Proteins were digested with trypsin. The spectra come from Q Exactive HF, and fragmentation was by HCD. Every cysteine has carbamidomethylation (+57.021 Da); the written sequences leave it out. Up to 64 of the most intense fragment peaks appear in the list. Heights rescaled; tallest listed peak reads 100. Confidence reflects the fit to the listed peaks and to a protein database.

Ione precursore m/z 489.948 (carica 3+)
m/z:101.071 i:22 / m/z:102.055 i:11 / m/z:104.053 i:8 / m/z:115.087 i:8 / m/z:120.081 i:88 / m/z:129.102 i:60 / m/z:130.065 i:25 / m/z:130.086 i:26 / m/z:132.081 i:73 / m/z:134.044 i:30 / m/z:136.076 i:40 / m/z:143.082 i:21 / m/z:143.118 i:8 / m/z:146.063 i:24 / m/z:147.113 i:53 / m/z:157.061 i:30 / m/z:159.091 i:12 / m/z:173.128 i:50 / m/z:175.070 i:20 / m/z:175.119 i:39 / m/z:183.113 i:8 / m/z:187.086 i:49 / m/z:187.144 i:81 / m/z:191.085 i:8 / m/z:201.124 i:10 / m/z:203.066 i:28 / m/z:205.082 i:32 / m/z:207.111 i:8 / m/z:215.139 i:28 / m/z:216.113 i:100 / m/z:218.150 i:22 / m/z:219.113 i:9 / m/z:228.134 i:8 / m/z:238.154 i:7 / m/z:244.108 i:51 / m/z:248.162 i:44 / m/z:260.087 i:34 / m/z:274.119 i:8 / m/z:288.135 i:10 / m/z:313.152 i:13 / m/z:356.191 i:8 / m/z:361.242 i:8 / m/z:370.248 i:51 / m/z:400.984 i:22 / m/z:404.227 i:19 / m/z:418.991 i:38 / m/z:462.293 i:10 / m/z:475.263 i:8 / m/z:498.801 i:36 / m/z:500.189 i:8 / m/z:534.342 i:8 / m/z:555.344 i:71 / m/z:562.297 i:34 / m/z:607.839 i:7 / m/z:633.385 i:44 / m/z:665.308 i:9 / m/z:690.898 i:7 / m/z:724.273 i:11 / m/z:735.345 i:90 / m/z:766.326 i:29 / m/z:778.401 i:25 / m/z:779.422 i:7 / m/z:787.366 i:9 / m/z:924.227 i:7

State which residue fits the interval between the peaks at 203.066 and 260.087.
They sit 57.021 apart, and that matches glycine (G) (residue mass 57.021).

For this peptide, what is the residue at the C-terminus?
It is arginine (R).

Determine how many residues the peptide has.
Number of residues: 14.

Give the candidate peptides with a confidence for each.
* SDGVIAADVRPLVR, 99%

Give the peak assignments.
y10^2+ 555.34, y6^2+ 370.25, y12^2+ 633.39, y1 175.12, y9^2+ 498.80, b3 260.09, b2 203.07, a2 175.07, y13^2+ 690.90

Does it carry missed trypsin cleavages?
No missed cleavages.

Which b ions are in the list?
b2 and b3.

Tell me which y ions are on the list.
y1, y6, y9, y10, y12 and y13.